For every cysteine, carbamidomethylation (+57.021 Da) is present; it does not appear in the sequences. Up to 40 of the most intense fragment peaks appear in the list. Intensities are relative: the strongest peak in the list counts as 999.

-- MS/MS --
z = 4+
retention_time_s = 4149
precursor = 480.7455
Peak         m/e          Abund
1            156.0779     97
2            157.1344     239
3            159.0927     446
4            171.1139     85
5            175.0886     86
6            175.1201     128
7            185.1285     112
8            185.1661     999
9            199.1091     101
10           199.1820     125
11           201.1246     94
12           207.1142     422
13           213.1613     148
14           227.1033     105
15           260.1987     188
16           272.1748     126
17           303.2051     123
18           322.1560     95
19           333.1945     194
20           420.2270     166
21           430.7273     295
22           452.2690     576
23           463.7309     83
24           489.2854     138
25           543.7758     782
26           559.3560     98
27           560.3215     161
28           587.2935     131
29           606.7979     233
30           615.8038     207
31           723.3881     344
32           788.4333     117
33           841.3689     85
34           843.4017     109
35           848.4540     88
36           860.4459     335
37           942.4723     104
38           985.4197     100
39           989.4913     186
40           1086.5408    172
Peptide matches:
1. IAYGDGVDKH(+15.99)TDLVSWK: unlikely, 35%
Measured neutral mass: 1918.953 Da
Peak labels:
- 159.0927: immonium W
- 157.1344: a2
- 333.1945: y2
- 420.2270: y3
- 185.1285: b2
- 848.4540: y7

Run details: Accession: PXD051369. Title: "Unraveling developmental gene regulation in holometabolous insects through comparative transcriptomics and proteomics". The sample was prepared from Bombyx mori. Recorded for this sample: material: whole animal; time: egg, freshly laid (white); stage: egg. Peptides were generated by digestion with trypsin. Instrument and fragmentation method: Orbitrap Exploris 480, HCD.